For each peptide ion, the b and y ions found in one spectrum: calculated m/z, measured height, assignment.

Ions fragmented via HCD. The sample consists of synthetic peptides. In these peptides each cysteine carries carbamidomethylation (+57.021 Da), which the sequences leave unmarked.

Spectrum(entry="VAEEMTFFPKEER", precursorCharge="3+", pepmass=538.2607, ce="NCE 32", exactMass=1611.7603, mz=[171.113,175.119,281.153,300.155,304.162,329.680,403.214,433.204,476.748,527.272,561.299,592.792,657.313,658.352,721.835,757.353,805.420,952.489,1053.536,1184.577,1313.620], intensity=[3401,1899,200,500,2200,1200,1500,500,1100,2100,500,3101,2200,10000,3301,3201,5400,4700,4299,1400,500], annotation=["b2","y1","y4 2+","b3","y2","y5 2+","y6 2+","y3","y7 2+","y8 2+","y4","y9 2+","y10 2+","y5","y11 2+","y12 2+","y6","y7","y8","y9","y10"])

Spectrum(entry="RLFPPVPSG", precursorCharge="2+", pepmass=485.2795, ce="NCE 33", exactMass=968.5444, mz=[163.071,257.660,260.124,270.192,306.187,417.261,514.314,553.298,611.366,710.435], intensity=[600,1100,10000,200,200,3401,300,400,700,9502], annotation=["y2","b4 2+","y3","b2","b5 2+","b3","b4","y6","b5","b6"])

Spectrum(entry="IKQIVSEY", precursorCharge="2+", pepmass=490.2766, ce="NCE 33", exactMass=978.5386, mz=[182.081,242.186,311.124,335.218,370.245,398.156,483.329,497.224,582.397,669.429,798.472,866.462], intensity=[10000,1600,500,200,3000,700,1500,200,1100,500,600,700], annotation=["y1","b2","y2","b6 2+","b3","y3","b4","y4","b5","b6","b7","y7"])

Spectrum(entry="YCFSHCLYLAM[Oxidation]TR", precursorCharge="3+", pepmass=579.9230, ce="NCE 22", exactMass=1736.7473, mz=[247.623,276.167,304.165,324.101,385.697,423.202,428.149,484.691,494.239,522.254,558.202,566.223,590.784,607.323,622.765,634.300,658.284,695.261,707.834,770.387,787.849,855.291,883.471,968.375,1131.439,1244.523], intensity=[400,300,1300,2900,700,1000,1000,2500,5400,500,100,2700,600,5498,1500,1500,200,300,10000,3401,3501,300,600,1899,1400,100], annotation=["y4 2+","y2","y5 2+","b2","y6 2+","y3","b6 2+","b7 2+","y4","y8 2+","b4","b8 2+","y9 2+","y5","b9 2+","y10 2+","b10 2+","b5","y11 2+","y6","y12 2+","b6","y7","b7","b8","b9"])

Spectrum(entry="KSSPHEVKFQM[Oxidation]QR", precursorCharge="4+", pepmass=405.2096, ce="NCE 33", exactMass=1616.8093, mz=[175.119,225.610,269.143,289.639,303.178,333.664,347.522,363.174,383.198,400.219,406.873,427.221,439.224,447.246,450.213,468.235,476.755,481.906,497.245,520.780,537.278,541.277,609.806,658.332,725.340,765.389,853.435,952.503,1081.546], intensity=[2000,100,700,100,2500,400,300,600,1400,500,5898,3000,10000,800,2500,1100,1801,300,3501,100,200,3000,3401,2500,2400,400,700,400,200], annotation=["y1","y3 2+","b5 2+","y4 2+","y2","b6 2+","b9 3+","y5 2+","b7 2+","b4","y9 3+","y6 2+","y10 3+","b8 2+","y3","y11 3+","y7 2+","b12 3+","y12 3+","b9 2+","b5","y8 2+","y9 2+","y10 2+","y5","b7","y6","y7","y8"])

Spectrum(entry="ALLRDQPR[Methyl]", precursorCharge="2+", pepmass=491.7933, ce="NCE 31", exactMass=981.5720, mz=[185.128,189.135,286.187,298.213,343.191,349.203,399.733,414.246,454.314,456.275,529.273,569.341,697.399,794.452], intensity=[3701,2900,1899,600,500,200,800,8999,1100,300,3301,10000,3999,1300], annotation=["b2","y1","y2","b3","y5 2+","b6 2+","y6 2+","y3","b4","y7 2+","y4","b5","b6","b7"])